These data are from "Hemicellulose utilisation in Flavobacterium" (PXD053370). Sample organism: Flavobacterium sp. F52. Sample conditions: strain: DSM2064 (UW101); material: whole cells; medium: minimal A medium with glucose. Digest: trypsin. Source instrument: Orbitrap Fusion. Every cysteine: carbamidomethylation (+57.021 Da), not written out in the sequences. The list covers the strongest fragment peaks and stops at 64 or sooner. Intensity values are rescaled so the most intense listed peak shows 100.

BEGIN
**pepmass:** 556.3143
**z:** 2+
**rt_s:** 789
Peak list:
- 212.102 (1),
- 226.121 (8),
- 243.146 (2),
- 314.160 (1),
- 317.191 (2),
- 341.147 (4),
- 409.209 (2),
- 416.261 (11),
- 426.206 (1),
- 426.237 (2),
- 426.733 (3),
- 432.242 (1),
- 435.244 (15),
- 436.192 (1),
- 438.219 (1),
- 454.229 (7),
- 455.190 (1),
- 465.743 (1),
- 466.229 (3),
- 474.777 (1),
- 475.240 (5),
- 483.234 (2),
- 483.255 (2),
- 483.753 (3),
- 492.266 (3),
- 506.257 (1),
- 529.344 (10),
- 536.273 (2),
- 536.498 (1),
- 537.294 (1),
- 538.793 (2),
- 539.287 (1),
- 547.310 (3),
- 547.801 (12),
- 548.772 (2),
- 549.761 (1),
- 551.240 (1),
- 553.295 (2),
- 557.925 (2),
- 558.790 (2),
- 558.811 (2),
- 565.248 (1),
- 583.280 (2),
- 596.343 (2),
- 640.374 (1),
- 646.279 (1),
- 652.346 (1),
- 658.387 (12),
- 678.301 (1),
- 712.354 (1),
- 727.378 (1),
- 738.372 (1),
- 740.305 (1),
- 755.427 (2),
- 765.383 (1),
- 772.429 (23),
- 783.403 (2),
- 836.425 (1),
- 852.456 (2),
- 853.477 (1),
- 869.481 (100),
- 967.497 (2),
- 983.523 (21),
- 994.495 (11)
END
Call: KNPNELVAAR
Probability correct: 0.50
Alternative assignments: KNPNEIVAAR [0.50]
The I/L forms fit the peaks equally well.
Observed mass: 1110.614 Da
Annotated peaks (best match): y8 (869.481) | y7 (772.429) | y9 (983.523) | y8++ (435.244) | y6 (658.387) | parent-NH3++ (547.801) | y4 (416.261) | y5 (529.344) | b2-NH3 (226.121) | int. PNEL (454.229) | int. PNE (341.147) | parent-H2O++ (547.310) | y9++ (492.266) | y8-NH3++ (426.733) | y9-NH3++ (483.753) | b2 (243.146) | y3 (317.191) | int. PNELV (553.295) | b5 (583.280) | y8-NH3 (852.456) | y8-H2O++ (426.237) | int. NPNE (455.190) | int. NP (212.102) | y6-H2O (640.374)